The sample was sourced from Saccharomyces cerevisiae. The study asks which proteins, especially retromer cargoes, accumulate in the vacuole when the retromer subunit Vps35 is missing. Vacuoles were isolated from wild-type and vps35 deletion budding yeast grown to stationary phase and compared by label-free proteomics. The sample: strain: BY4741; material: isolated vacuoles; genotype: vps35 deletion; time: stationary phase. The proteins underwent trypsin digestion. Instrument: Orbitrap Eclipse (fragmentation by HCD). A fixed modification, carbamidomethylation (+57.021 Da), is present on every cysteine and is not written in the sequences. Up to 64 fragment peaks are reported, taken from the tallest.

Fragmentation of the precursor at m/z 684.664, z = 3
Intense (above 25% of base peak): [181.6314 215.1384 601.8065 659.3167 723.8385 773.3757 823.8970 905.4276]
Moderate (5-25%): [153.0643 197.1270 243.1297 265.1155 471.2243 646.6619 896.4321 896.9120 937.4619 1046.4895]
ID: EIYTVEDRPPEYWAQR (highly likely)
Modified residues: none; Formula: C93H134N24O29; Monoisotopic mass: 2050.9749 Da; Explained intensity: 82%; Bond coverage: 7 of 15; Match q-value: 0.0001; Source protein: ISWI chromatin-remodeling complex ATPase ISW2 (ISW2, Q08773); Organism: Saccharomyces cerevisiae; Neutral mass: 2050.970 Da
Peak assignments: y8+ (1046.4895); y9++ (601.8065); y10++ (659.3167); y11++ (723.8385); y12++ (773.3757); y13++ (823.8970); y14++ (905.4276); b2+ (243.1297); y14-H2O++ (896.4321); y14-NH3++ (896.9120); a2+ (215.1384); internal-YT (265.1155)